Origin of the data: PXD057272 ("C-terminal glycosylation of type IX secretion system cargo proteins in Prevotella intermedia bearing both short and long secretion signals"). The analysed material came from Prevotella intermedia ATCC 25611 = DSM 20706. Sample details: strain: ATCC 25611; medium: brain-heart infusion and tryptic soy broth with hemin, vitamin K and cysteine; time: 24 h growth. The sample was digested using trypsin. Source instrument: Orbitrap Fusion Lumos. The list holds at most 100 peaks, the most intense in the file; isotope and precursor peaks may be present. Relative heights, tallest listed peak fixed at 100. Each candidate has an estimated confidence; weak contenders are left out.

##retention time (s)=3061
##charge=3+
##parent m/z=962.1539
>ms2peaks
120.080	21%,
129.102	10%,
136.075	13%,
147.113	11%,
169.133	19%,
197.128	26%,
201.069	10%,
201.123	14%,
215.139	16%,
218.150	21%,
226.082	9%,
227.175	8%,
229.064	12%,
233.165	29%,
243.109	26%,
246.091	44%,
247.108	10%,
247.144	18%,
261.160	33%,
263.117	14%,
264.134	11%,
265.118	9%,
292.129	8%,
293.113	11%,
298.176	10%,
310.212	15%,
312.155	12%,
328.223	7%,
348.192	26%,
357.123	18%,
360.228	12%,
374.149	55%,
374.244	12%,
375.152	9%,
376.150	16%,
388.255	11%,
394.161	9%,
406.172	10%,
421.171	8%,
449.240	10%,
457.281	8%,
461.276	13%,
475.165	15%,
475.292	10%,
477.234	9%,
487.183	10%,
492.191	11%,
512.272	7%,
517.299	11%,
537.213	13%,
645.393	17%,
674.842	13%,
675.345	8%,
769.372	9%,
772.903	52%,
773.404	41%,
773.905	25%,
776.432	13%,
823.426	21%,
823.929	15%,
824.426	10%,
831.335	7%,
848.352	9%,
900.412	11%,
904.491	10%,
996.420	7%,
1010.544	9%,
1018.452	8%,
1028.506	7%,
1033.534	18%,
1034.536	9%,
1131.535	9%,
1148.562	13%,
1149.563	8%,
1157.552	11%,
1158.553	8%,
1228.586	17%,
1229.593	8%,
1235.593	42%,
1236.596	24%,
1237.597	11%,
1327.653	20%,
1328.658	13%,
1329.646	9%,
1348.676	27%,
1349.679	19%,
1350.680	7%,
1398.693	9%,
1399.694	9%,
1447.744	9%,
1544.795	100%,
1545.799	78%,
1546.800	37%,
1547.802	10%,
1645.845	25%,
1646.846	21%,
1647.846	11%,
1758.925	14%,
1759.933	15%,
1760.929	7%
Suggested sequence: MNQYETVFILTPVLSDEQMKEAVAK - 0.99
Modifications: none
Molecular formula: C128H206N30O41S2
Calculated monoisotopic mass: 2883.4398 Da
Precursor error: +0.0 ppm
Bonds covered: 18 of 24
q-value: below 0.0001
Species: Prevotella intermedia
Order taken from the database: M1-N2, E5-I9, A22-V23
Annotation: 1544.80 y14, 1545.80 y14 M+1, 374.15 b3, 772.90 y14 2+, 246.09 b2, 1235.59 y11, 773.40 y14 2+ M+1, 1546.80 y14 M+2, 261.16 int FI, 233.17 int FI-CO, 1348.68 y12, 197.13 int PV, 243.11 int NQ, 348.19 int TVF, 773.91 y14 2+ M+2, 1645.85 y15, 1236.60 y11 M+1, 1646.85 y15 M+1, 218.15 y2, 823.43 y15 2+, 120.08 F immonium, 169.13 int PV-CO, 1349.68 y12 M+1, 1033.53 y9, 247.14 int VF, 357.12 b3-NH3, 645.39 y6, 376.15 int YET-H2O, 215.14 int LT, 1759.93 y16 M+1, 823.93 y15 2+ M+1, 310.21 int PVL, 1758.93 y16, 201.12 y2-NH3, 537.21 b4, 461.28 int TVFI, 1148.56 y10, 136.08 Y immonium, 776.43 y7, 674.84 y12 2+, 229.06 b2-NH3, 360.23 int VFI, 374.24 int FIL, 264.13 int QY-CO, 517.30 y5, 293.11 int YE, 1647.85 y15 M+2, 1237.60 y11 M+2, 388.26 y4, 147.11 y1, 824.43 y15 2+ M+2, 406.17 int NQY, 1547.80 y14 M+3, 298.18 int TPV, 475.29 int FILT, 904.49 y8, 129.10 y1-H2O, 265.12 int YE-CO, 848.35 b7-H2O, 1034.54 y9 M+1, 1447.74 y13, 375.15 b3 M+1, 394.16 int YET, 1131.54 y10-NH3, 477.23 int ETVF, 1149.56 y10 M+1, 227.18 int IL, 292.13 int QY, 421.17 int QYE, 675.35 y12 2+ M+1, 512.27 int PVLSD, 328.22 int ILT, 1760.93 y16 M+2, 1350.68 y12 M+2, 996.42 b8-NH3